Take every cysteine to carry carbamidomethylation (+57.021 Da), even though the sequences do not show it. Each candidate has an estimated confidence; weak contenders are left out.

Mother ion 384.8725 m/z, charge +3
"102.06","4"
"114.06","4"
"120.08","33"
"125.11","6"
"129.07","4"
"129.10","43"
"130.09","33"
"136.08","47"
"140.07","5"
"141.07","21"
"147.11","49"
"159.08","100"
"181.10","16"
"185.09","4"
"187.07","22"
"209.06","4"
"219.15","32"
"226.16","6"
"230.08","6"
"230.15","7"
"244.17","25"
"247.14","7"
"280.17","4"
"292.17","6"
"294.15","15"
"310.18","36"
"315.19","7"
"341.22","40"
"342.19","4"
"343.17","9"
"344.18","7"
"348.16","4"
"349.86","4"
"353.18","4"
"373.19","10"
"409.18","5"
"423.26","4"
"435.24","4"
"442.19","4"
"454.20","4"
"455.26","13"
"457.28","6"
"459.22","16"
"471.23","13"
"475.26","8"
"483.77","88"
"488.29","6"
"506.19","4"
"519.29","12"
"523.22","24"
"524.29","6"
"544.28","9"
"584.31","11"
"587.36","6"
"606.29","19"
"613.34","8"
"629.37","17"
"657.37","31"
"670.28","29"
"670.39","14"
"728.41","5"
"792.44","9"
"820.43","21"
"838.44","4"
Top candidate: DAGQRTTIYK [very strong, 99%]
PTMs: none | Elemental formula: C49H81N15O17 | Explained intensity: 46% | Bond coverage: 6 of 9 | Precursor neutral mass: 1151.596 Da
Peak labels: 129.07 is int AG, 129.10 is y1-H2O, 130.09 is y1-NH3, 136.08 is Y immonium, 147.11 is y1, 159.08 is a2, 187.07 is b2, 292.17 is y2-H2O, 310.18 is y2, 342.19 is int GQR, 423.26 is y3, 455.26 is y7++, 475.26 is y8-NH3++, 483.77 is y8++, 519.29 is y9++

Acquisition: Sample organism: Homo sapiens. Recorded for this sample: material: colorectal tissue, microdissected cells (FFPE); clinical group: normal mucosa. Peptides were produced with trypsin as the protease. The method of fragmentation was HCD.